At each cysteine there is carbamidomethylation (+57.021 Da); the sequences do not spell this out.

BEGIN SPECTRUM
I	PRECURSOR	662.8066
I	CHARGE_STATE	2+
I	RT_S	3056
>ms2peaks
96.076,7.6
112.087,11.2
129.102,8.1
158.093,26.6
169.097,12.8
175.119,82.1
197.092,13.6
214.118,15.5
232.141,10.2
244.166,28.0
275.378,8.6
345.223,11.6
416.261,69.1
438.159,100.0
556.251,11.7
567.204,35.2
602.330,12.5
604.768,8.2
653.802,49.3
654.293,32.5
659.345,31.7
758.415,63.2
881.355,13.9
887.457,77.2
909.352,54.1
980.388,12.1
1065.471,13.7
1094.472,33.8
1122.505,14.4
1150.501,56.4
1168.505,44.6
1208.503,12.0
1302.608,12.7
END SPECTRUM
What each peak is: 112.087 is R-NH3 immonium; 158.093 is y1-NH3; 175.119 is y1; 197.092 is b2-NH3; 214.118 is b2; 232.141 is y2; 345.223 is y3; 416.261 is y4; 438.159 is b4; 556.251 is y11++; 567.204 is b5; 602.330 is y6; 604.768 is y12-NH3++; 653.802 is precursor-H2O++; 654.293 is precursor-NH3++; 659.345 is y7; 758.415 is y8; 881.355 is a9; 887.457 is y9; 909.352 is b9; 980.388 is b10; 1094.472 is y11-NH3; 1122.505 is a12; 1150.501 is b12; 1208.503 is y12-NH3
Rank 1: VNSDEVGGEALGR with a sodium ion in place of a proton (+21.982 Da); the site is not settled
Estimated confidence: very likely, 90%

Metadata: The proteins were cleaved with trypsin. Mass spectrometer used: Q Exactive Plus.